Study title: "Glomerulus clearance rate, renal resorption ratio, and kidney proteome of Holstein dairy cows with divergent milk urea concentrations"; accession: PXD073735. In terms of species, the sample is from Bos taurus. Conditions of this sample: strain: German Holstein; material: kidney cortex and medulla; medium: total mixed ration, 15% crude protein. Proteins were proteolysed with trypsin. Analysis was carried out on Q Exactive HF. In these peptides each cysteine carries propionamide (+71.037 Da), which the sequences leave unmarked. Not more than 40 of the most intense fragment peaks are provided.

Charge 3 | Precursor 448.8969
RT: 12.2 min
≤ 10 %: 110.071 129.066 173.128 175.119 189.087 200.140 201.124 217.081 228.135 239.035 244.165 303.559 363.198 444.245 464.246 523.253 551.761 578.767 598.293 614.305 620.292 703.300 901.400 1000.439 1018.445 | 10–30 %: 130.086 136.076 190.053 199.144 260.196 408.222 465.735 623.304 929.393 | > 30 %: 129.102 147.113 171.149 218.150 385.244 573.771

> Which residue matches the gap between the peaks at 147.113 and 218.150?
Gap 71.037: alanine (A), residue mass 71.037.

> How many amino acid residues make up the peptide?
It has 12 residues.

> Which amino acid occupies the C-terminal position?
Residue: lysine (K).

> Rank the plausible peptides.
VVTDDNRTPEAK
Confidence in the match: 99%

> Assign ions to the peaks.
129.102 y1-H2O
130.086 y1-NH3
147.113 y1
171.149 a2
189.087 internal TD-CO
199.144 b2
200.140 y2-H2O
201.124 y2-NH3
217.081 internal TD
218.150 y2
408.222 y7^2
444.245 y4
465.735 y8^2
523.253 y9^2
573.771 y10^2
614.305 y11-H2O^2
623.304 y11^2

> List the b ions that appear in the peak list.
b2.

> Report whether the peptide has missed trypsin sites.
Missed cleavages: 1; C-terminal to R7.